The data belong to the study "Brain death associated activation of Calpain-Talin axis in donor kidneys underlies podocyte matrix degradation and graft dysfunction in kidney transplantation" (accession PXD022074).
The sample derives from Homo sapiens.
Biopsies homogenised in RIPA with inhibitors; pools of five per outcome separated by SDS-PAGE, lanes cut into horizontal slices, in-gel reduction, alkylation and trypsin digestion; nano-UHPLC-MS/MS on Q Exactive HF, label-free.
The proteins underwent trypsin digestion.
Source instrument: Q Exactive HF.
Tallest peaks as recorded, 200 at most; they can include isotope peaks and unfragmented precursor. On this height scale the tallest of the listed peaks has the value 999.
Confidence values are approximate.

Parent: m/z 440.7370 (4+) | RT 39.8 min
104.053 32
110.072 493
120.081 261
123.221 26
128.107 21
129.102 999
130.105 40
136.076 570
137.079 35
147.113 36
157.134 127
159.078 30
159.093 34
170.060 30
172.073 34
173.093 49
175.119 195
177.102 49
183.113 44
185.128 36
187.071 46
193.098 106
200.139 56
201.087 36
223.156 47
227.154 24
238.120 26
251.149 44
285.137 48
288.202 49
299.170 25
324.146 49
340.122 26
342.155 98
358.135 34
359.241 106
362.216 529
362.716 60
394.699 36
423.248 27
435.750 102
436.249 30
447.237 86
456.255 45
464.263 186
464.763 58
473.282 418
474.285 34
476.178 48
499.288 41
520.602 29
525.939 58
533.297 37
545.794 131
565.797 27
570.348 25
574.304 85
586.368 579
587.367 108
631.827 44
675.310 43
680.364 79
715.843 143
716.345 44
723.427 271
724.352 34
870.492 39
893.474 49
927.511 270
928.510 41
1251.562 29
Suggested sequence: LAKGENGYGFHLNAIR
P(correct): 0.99
PTMs: none
Molecular formula: C79H122N24O22
Calculated mass: 1758.9166 Da
Precursor error: +1.3 ppm
Share of listed intensity explained: 72%
Cleavages seen: 13 of 15
Order taken from the database: L1-A2, G4-E5
Ion assignments: y1 at 175.119 | y2 at 288.202 | y3 at 359.241 | y4 at 473.282 | y5 at 586.368 | y6 at 723.427 | y6²⁺ at 362.216 | y7 at 870.492 | y7²⁺ at 435.750 | y8 at 927.511 | y8²⁺ at 464.263 | y9²⁺ at 545.794 | y10²⁺ at 574.304 | y13²⁺ at 724.352 | y14³⁺ at 525.939 | b2 at 185.128 | b5 at 499.288 | y4-NH3 at 456.255 | y10-NH3²⁺ at 565.797 | y13-NH3²⁺ at 715.843 | a2 at 157.134 | internal GE-CO at 159.078 | internal NG at 172.073 | internal GE at 187.071 | internal AK at 200.139 | internal HL-CO at 223.156 | internal HL at 251.149 | internal FH at 285.137 | internal LNA at 299.170 | internal GFH at 342.155 | internal GENG at 358.135 | immonium H at 110.072 | immonium F at 120.081 | immonium Y at 136.076 | immonium Y 13C at 137.079 | y6²⁺ 13C at 362.716 | y7²⁺ 13C at 436.249 | y8²⁺ 13C at 464.763 | y4 13C at 474.285 | y5 13C at 587.367 | y13-NH3²⁺ 13C at 716.345 | y8 13C at 928.510